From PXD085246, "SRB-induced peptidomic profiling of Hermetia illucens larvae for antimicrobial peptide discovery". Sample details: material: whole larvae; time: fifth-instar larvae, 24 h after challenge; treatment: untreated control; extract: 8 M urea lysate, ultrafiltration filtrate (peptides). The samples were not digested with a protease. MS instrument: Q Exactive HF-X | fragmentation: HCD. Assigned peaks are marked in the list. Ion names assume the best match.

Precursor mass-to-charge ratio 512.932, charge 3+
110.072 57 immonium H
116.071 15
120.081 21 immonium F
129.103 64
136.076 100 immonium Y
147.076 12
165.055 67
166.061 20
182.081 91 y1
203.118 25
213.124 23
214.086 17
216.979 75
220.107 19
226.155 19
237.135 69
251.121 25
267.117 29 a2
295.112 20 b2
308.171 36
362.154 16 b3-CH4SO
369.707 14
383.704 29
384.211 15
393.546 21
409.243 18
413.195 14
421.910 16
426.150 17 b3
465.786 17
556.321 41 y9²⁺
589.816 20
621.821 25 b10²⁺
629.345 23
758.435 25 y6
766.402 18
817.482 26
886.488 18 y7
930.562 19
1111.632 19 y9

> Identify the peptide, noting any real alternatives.
M[Oxidation]FMPKQHRVAIY (confidence 95%)